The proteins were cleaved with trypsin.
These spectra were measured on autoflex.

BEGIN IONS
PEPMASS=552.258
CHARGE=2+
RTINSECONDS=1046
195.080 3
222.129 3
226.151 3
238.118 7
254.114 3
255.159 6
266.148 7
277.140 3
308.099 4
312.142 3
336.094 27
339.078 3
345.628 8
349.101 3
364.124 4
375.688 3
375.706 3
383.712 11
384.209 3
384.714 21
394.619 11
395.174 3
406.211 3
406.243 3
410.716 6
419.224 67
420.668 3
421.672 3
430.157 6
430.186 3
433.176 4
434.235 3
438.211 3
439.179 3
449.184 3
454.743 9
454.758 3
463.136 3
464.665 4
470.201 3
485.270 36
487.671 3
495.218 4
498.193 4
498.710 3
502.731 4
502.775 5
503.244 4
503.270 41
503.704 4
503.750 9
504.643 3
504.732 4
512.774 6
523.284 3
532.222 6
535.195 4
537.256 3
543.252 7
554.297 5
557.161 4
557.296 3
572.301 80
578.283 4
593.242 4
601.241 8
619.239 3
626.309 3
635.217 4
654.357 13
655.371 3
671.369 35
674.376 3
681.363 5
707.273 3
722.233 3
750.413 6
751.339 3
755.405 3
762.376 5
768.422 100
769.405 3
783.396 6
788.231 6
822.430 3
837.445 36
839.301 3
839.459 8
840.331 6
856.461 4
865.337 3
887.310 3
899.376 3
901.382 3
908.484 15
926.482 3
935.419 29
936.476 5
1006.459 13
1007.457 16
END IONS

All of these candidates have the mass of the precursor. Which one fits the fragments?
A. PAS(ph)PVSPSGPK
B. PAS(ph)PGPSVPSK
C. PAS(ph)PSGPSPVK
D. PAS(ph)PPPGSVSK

Best fit: A

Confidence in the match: 99%
Annotation: 238.12 b3-H3PO4+ | 308.10 a3+ | 336.09 b3+ | 364.12 S(ph)PV internal | 375.71 y8-H2O++ | 384.71 y8++ | 419.22 y9-H3PO4++ | 434.24 b5-H3PO4+ | 454.74 y10-H3PO4++ | 485.27 y5+ | 495.22 y10-NH3++ | 503.27 p-H3PO4++ | 543.25 p-H2O++ | 554.30 y6-H2O+ | 572.30 y6+ | 601.24 b6-H2O+ | 671.37 y7+ | 750.41 y8-H2O+ | 762.38 b9-H3PO4+ | 768.42 y8+ | 837.45 y9-H3PO4+ | 908.48 y10-H3PO4+ | 935.42 y9+ | 1006.46 y10+ | 1007.46 y10+ isotope